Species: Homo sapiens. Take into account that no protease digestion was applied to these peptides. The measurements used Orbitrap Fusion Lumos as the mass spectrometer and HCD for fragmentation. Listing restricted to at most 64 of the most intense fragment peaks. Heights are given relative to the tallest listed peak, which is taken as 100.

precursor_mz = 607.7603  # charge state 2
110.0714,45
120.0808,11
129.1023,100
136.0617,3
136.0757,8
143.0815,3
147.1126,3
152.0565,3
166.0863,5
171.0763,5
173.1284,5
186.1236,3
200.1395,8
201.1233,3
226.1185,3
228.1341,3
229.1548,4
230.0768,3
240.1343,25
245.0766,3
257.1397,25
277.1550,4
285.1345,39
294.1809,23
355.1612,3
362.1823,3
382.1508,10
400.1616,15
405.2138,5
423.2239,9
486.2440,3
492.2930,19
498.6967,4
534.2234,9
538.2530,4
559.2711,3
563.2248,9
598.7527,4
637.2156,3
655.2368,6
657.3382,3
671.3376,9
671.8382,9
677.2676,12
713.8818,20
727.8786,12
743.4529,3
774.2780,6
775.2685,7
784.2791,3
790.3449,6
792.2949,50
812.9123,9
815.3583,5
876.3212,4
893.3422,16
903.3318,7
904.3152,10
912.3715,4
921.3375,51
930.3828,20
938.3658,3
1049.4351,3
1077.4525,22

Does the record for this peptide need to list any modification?
No, nothing to report.

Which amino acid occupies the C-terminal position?
F, phenylalanine.

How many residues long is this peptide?
It contains 9 residues.

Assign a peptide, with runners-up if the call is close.
* HFDYNDEKF: 99%

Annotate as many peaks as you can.
immonium H at 110.0714, immonium F at 120.0808, immonium Y at 136.0757, y1 at 166.0863, internal-ND at 230.0768, internal-DE at 245.0766, a2 at 257.1397, y2-NH3 at 277.1550, b2 at 285.1345, y2 at 294.1809, b3-H2O at 382.1508, b3 at 400.1616, y3-H2O at 405.2138, y3 at 423.2239, y4 at 538.2530, b4 at 563.2248, p-H2O++ at 598.7527, b5 at 677.2676, b6-H2O at 774.2780, b6-NH3 at 775.2685, b6 at 792.2949, y6 at 815.3583, a7 at 893.3422, b7-H2O at 903.3318, b7-NH3 at 904.3152, y7-H2O at 912.3715, b7 at 921.3375, y7 at 930.3828, b8 at 1049.4351, y8 at 1077.4525

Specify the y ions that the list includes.
y1, y2, y3, y4, y6, y7 and y8.

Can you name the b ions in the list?
b2, b3, b4, b5, b6, b7 and b8.

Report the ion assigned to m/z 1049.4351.
The peak at m/z 1049.4351 is b8: the first 8 residues (HFDYNDEK), charge 1+.